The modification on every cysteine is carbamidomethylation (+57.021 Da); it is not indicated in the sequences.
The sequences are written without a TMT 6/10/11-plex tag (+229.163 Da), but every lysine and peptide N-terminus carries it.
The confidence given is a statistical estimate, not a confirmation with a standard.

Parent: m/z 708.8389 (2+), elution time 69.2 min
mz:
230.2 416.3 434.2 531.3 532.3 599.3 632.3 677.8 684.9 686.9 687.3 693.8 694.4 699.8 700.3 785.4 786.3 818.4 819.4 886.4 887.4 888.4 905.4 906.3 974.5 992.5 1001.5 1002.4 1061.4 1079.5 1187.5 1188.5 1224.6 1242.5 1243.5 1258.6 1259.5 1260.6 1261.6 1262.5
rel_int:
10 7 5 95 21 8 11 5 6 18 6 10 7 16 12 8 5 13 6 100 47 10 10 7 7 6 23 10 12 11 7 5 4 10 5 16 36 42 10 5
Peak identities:
599.3 → y5
785.4 → y6
886.4 → y7
1001.5 → y8
416.3 → b1
531.3 → b2
632.3 → b3
818.4 → b4
905.4 → b5
992.5 → b6
1079.5 → b7
1242.5 → b8
974.5 → b6-H2O
1061.4 → b7-H2O
1224.6 → b8-H2O
699.8 → precursor-H2O^2+
532.3 → b2 13C
819.4 → b4 13C
887.4 → y7 13C
906.3 → b5 13C
1002.4 → y8 13C
1243.5 → b8 13C
Putative peptide: WDTWSSSYR, probability 0.99
Formula: C62[13C]4H90N15[15N]O19
Precursor mass error: -2.8 ppm
Intensity explained: 67%
Bonds covered: 8 of 8
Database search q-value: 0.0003
Species: Bos taurus
Precursor neutral mass: 1415.663 Da

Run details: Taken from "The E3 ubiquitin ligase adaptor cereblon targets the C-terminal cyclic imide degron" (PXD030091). Species in the dataset: Homo sapiens and Bos taurus. Sample details: material: eye lens; extract: tryptic peptides, high-pH reversed-phase fraction; fraction: 4. Digestion protease: trypsin. The instrument was Orbitrap Fusion Lumos, and the fragmentation method was CID. MS2 resolution: low (0.5 m/z tolerance).